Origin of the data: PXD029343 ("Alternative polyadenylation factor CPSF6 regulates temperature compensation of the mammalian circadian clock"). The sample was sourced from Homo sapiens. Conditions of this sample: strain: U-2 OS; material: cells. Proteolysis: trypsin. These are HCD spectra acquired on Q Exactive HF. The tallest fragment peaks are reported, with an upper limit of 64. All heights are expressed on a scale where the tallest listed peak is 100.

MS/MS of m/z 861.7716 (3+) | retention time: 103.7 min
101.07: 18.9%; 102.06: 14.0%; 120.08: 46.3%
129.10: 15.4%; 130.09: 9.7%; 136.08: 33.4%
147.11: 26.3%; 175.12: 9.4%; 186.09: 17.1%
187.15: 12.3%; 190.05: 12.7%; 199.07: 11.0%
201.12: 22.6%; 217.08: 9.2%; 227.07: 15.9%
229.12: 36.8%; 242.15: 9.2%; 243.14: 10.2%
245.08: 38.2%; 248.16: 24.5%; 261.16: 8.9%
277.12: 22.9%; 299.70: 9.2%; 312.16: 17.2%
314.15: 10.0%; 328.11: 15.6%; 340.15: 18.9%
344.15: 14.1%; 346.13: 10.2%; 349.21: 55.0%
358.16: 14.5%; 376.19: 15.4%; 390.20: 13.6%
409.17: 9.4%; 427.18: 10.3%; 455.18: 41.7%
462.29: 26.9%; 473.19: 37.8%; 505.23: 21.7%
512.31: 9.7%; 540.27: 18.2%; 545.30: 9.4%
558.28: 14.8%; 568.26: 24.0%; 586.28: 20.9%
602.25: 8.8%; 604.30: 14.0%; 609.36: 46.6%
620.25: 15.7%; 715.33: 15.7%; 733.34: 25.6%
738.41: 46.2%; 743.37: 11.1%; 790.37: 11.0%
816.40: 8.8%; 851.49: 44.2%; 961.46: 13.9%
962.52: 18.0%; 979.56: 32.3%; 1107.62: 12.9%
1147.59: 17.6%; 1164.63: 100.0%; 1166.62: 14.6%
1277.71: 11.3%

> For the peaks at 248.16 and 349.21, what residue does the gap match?
The spacing of 101.05 matches threonine (T), whose residue mass is 101.05.

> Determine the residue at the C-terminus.
Lysine (K)

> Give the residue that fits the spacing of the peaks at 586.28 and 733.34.
For a gap of 147.06, the match is phenylalanine (F), with residue mass 147.07.

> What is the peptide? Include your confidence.
1) EDIDLFEVEDTIGQQLEFLTTK: confident

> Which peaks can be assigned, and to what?
147.11 y1+ | 248.16 y2+ | 349.21 y3+ | 462.29 y4+ | 609.36 y5+ | 738.41 y6+ | 851.49 y7+ | 979.56 y8+ | 1107.62 y9+ | 1164.63 y10+ | 1277.71 y11+ | 245.08 b2+ | 358.16 b3+ | 473.19 b4+ | 586.28 b5+ | 733.34 b6+ | 961.46 b8+ | 129.10 y1-H2O+ | 130.09 y1-NH3+ | 962.52 y8-NH3+ | 545.30 y9-H2O++ | 1147.59 y10-NH3+ | 227.07 b2-H2O+ | 340.15 b3-H2O+ | 455.18 b4-H2O+ | 568.26 b5-H2O+ | 715.33 b6-H2O+ | 102.06 a1+ | 217.08 a2+ | 558.28 a5+ | 186.09 internal-GQ | 201.12 internal-DI-CO | 229.12 internal-DI | 242.15 internal-QL | 243.14 internal-LE | 261.16 internal-LF | 277.12 internal-FE | 314.15 internal-GQQ | 328.11 internal-EDT-H2O | 344.15 internal-DID | 346.13 internal-EDT | 390.20 internal-LFE | 505.23 internal-DLFE | 101.07 Q immonium | 120.08 F immonium

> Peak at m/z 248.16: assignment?
mz=248.16; ion=y2+; description=the last 2 residues (TK), charge 1+

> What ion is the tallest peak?
The ion y10+ accounts for m/z 1164.63: the last 10 residues (GQQLEFLTTK), charge 1+.